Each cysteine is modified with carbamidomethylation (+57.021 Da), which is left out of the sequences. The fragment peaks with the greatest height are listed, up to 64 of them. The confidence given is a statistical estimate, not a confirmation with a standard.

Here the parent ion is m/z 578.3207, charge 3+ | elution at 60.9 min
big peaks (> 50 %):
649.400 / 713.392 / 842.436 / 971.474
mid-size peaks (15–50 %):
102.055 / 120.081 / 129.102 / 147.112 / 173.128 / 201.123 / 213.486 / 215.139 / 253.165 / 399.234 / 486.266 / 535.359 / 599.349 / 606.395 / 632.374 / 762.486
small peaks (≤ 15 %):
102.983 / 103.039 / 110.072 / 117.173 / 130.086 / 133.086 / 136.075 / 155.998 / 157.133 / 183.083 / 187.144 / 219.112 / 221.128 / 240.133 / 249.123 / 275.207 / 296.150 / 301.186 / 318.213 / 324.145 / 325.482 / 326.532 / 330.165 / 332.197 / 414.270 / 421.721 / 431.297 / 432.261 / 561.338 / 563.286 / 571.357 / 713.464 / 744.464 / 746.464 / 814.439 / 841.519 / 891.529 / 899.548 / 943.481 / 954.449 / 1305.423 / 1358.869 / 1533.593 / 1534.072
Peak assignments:
mz,ion
102.055,immonium E
120.081,immonium F
129.102,y1-H2O
130.086,y1-NH3
147.112,y1
173.128,internal SL-CO
201.123,internal SL
219.112,internal AF
253.165,b2-NH3
301.186,y2-NH3
318.213,y2
330.165,internal IES
332.197,internal IAF
399.234,b3
414.270,y3-NH3
421.721,b7^2+
431.297,y3
432.261,internal FLK[Carbamyl]
486.266,b4
561.338,y4-NH3
571.357,a5
599.349,b5
632.374,y5-NH3
649.400,y5
713.392,b6
762.486,y6
814.439,a7
842.436,b7
891.529,y7
943.481,a8
954.449,b8-NH3
971.474,b8
Best hit: RIESLNEEIAFLK[Carbamyl]K
Confidence in the match: 0.90
Other contenders: none close
Modified residues: carbamylation on K13; Elemental formula: C77H129N21O24; Theoretical neutral mass: 1731.9519 Da; Precursor error: -6.7 ppm; Explained intensity: 70%; Bonds covered: 10 of 13; Taxon: Mus musculus; Neutral mass: 1731.940 Da

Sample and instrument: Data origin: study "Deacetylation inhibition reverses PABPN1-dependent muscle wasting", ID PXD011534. Sample from Mus musculus. Sample conditions: genotype: PABPN1 knockdown (shRNA); extract: acetyl-lysine peptide enrichment. Digestion enzyme: trypsin. The instrument in this experiment was Q Exactive.